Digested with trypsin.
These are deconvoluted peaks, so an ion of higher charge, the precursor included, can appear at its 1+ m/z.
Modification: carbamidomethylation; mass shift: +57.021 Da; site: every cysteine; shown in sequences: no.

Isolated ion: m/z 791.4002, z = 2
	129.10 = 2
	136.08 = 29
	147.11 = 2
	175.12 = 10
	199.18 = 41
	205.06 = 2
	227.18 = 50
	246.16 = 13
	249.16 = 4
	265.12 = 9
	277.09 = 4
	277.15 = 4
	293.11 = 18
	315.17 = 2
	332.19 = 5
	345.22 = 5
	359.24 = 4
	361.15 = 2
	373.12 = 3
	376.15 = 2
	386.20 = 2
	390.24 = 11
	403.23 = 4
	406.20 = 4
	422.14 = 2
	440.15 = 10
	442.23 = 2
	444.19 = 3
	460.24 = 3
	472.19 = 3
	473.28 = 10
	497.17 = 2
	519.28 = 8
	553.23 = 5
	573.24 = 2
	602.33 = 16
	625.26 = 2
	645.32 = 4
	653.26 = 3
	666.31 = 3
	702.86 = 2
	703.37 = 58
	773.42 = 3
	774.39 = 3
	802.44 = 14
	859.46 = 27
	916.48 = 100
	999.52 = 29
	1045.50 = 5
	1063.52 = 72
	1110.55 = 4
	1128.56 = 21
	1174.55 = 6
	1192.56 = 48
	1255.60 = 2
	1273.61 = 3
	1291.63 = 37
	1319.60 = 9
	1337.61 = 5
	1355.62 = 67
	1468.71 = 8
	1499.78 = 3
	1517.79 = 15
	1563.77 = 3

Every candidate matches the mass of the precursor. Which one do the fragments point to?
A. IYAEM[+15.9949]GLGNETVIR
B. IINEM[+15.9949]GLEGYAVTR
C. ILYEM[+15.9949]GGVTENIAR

C, sequence ILYEM[+15.9949]GGVTENIAR. Matched b and y ions per candidate: 3 for A, 4 for B and 17 for C.

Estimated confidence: 99%
Peak annotations: 136.08 [Y immonium]; 175.12 [y1]; 199.18 [a2]; 205.06 [int(M[+15.9949]G)]; 227.18 [b2]; 246.16 [y2]; 249.16 [int(LY-CO)]; 265.12 [int(YE-CO)]; 277.09 [int(EM[+15.9949])]; 277.15 [int(LY)]; 293.11 [int(YE)]; 315.17 [int(GGVT)]; 359.24 [y3]; 361.15 [int(M[+15.9949]GGV)]; 390.24 [b3]; 406.20 [int(LYE)]; 422.14 [int(YEM[+15.9949]-H2O)]; 440.15 [int(YEM[+15.9949])]; 473.28 [y4]; 497.17 [int(YEM[+15.9949]G)]; 519.28 [b4]; 553.23 [int(LYEM[+15.9949])]; 602.33 [y5]; 666.31 [b5]; 703.37 [y6]; 802.44 [y7]; 859.46 [y8]; 916.48 [y9]; 999.52 [y10-CH4SO]; 1045.50 [y10-H2O]; 1063.52 [y10]; 1128.56 [y11-CH4SO]; 1174.55 [y11-H2O]; 1192.56 [y11]; 1291.63 [y12-CH4SO]; 1337.61 [y12-H2O]; 1355.62 [y12]; 1468.71 [y13]